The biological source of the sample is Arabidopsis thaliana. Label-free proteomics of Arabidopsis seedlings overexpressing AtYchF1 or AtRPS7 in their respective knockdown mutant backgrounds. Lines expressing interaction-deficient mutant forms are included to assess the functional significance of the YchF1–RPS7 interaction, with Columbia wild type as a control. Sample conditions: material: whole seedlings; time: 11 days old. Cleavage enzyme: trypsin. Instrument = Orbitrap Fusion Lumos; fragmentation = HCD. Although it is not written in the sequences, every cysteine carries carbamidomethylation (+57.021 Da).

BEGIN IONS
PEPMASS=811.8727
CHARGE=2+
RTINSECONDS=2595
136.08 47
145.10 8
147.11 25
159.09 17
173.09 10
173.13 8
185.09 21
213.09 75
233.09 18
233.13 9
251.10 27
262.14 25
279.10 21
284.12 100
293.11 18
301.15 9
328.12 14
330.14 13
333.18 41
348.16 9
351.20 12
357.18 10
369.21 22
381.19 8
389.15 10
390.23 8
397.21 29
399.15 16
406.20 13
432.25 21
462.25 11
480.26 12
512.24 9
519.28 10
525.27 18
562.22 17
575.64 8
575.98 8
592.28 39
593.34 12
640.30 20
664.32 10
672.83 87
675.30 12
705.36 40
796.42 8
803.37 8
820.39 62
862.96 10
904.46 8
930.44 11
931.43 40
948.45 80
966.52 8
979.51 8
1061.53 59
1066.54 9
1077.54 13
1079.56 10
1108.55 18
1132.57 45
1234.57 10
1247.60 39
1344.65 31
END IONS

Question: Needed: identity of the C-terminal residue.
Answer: Lysine, K.

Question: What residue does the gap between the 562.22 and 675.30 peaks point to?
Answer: The match is leucine or isoleucine (L/I): gap 113.08, residue mass 113.08.

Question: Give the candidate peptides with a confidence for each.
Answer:
  YDPDALQDLCVADK [99%]

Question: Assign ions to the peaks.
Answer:
y1	147.11
y2	262.14
y3	333.18
y4	432.25
y5	592.28
y6	705.36
y7	820.39
y8	948.45
y9	1061.53
y10	1132.57
y11	1247.60
y12	1344.65
y12²⁺	672.83
b2	279.10
b5	562.22
b6	675.30
y8-H2O	930.44
y8-NH3	931.43
y12-NH3²⁺	664.32
a2	251.10
a3	348.16
internal DP-CO	185.09
internal DP	213.09
internal PDA	284.12
internal DPD	328.12
internal LQD	357.18
internal DLC	389.15
internal PDAL	397.21
internal DPDA	399.15
internal PDALQ	525.27
internal PDALQD	640.30
Imm-Y	136.08